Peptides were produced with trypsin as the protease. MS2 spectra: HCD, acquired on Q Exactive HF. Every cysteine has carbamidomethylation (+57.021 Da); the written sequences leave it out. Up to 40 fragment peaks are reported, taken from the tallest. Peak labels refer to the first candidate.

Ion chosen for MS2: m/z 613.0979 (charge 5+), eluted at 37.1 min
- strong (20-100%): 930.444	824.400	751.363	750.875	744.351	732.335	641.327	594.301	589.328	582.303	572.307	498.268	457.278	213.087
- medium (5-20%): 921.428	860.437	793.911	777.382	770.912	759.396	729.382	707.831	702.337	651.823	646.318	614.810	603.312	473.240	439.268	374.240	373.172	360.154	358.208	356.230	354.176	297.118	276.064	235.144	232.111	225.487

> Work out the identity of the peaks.
374.24 (y3) | 603.31 (y5) | 473.24 (y8++) | 594.30 (y10++) | 651.82 (y11++) | 702.34 (y12++) | 750.88 (y13++) | 824.40 (y14++) | 930.44 (y16++) | 744.35 (y20+++) | 777.38 (y21+++) | 358.21 (b4) | 457.28 (b5) | 572.31 (b6) | 732.34 (b7) | 707.83 (b14++) | 356.23 (y3-H2O) | 921.43 (y16-H2O++) | 439.27 (b5-H2O) | 641.33 (b13-H2O++) | 213.09 (int PD) | 276.06 (int DC) | 360.15 (int PDF) | 373.17 (int TGVD)

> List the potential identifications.
1) KATGVDCVGDAKPDFPTDLEARDNDQVK | 99%